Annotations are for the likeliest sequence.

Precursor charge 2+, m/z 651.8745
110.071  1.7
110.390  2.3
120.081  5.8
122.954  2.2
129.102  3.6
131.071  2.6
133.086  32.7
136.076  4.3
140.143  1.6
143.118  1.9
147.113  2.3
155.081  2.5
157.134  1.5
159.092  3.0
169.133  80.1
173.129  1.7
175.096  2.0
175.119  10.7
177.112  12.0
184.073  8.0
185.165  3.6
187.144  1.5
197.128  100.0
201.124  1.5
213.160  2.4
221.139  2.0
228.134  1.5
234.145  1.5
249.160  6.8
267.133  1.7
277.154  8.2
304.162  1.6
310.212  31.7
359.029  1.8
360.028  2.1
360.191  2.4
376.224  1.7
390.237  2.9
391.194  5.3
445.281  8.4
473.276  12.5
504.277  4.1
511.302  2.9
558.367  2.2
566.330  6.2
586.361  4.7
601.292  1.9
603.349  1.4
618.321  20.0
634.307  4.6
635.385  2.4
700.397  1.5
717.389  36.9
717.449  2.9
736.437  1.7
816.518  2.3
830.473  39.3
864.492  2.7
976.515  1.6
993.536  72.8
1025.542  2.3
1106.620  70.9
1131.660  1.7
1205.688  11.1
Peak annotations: y1 +R at 175.119, y2 +E at 304.162, y3 +S at 391.194, y4 +L at 504.277, y5 +N at 618.321, y6 +V at 717.389, y7 +L at 830.473, y8 +Y at 993.536, y9 +I at 1106.620, y10 +V at 1205.688, y10^2 at 603.349, b2 +PV at 197.128, b3 +I at 310.212, b4 +Y at 473.276, b5 +L at 586.361, y5-NH3 at 601.292, y8-NH3 at 976.515, a2 at 169.133, a4 at 445.281, a5 at 558.367, internal LS-CO at 173.129, internal VI-CO at 185.165, internal LS at 201.124, internal VI at 213.160, internal NL at 228.134, internal IY-CO at 249.160, internal IY at 277.154, internal VIY at 376.224, internal IYL at 390.237, imm Y at 136.076
Candidate: PVIYLVNLSER (secure)
Formula: C60H99N15O17
Calculated mass: 1301.7343 Da
Error: +0.1 ppm
Explained intensity: 81%
Cleavages seen: 10 of 10
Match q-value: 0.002
Protein match: Obg-like ATPase 1 (A0A0F7SGJ1)
Location: 228-238
Observed mass: 1301.734 Da

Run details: The sample analysed here came from Phaffia rhodozyma. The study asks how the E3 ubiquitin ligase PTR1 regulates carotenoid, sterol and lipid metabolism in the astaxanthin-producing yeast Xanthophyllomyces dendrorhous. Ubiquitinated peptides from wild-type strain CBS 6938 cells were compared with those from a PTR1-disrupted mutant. Experimental condition: strain: CBS 6938; material: cells; time: 12 h culture; extract: K-ε-GG ubiquitin remnant peptide enrichment. Proteolysis was carried out with trypsin. Instrument = Q Exactive HF-X; fragmentation = HCD.